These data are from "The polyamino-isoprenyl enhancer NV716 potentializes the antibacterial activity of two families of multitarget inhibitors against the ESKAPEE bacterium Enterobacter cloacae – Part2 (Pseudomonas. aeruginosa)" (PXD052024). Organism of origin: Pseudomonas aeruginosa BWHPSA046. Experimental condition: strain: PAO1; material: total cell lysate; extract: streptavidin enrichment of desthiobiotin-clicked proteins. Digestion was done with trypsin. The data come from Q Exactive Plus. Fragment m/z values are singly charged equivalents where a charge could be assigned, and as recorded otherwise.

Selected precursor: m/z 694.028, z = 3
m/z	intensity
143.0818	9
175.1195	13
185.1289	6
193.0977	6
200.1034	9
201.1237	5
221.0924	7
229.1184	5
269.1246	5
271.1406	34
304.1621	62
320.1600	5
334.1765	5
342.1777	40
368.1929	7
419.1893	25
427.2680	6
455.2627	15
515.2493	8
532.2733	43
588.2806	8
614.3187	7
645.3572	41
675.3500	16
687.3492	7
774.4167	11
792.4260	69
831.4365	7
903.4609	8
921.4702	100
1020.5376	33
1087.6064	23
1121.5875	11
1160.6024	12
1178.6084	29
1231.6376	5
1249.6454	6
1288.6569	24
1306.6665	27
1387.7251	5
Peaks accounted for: y1 175.1195, y2 304.1621, y3 419.1893, y4 532.2733, y5 645.3572, y6 792.4260, y7 921.4702, y8 1020.5376, y9 1121.5875, y10 1178.6084, y11 1249.6454, y12 1306.6665, b2 143.0818, b3 271.1406, b4 342.1777, b5 455.2627, b7 675.3500, b8 774.4167, b9 831.4365, b14 1288.6569, y4-NH3 515.2493, y7-H2O 903.4609, y10-H2O 1160.6024, y11-H2O 1231.6376, y13-H2O 1387.7251, a5 427.2680, int AI 185.1289, int GY-CO 193.0977, int AQ 200.1034, int TV 201.1237, int GY 221.0924, int VE 229.1184, int GYV 320.1600, int IGY 334.1765
What it could be:
* AAQAIGYVGAGTVEFLLDER (confidence 99%)
Mods: none; Molecular formula: C93H146N24O30; Monoisotopic mass: 2079.0637 Da; Bonds covered: 17 of 19